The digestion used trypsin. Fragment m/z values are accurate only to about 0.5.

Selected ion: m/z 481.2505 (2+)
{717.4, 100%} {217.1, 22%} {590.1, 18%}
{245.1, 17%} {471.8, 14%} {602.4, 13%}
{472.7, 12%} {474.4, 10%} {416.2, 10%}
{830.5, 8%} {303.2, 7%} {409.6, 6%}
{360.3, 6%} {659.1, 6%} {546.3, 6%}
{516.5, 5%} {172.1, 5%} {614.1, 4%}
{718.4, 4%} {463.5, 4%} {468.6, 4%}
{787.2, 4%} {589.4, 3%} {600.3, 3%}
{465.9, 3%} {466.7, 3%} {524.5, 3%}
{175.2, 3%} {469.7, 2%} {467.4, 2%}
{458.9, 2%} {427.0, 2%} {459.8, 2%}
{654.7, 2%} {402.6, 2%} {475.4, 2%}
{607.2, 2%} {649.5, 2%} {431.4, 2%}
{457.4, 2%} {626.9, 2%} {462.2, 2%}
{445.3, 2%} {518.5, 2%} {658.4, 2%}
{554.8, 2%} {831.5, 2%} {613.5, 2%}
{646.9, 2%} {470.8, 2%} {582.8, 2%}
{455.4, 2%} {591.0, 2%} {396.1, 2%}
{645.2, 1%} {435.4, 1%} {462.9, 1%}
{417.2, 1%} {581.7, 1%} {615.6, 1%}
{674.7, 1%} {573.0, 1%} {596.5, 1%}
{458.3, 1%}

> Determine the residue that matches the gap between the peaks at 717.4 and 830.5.
Spacing 113.1 -> leucine or isoleucine (L/I), residue mass 113.1.

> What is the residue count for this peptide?
The peptide is 7 residues long.

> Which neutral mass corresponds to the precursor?
960.486 Da = 2 × (m/z − 1.00728).

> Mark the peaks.
y1 = 175.2; y2 = 303.2; y3 = 416.2; y4 = 602.4; y5 = 717.4; y6 = 830.5; b2 = 245.1; b3 = 360.3; b4 = 546.3; b5 = 659.1; b6 = 787.2; a2 = 217.1; y3 M+1 = 417.2; y5 M+1 = 718.4; y6 M+1 = 831.5

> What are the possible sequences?
MIDWIQR
Confidence in the match: 99%

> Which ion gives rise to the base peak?
The ion y5 gives the peak at m/z 717.4; it corresponds to the last 5 residues (DWIQR), charge 1+.

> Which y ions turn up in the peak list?
y1, y2, y3, y4, y5 and y6.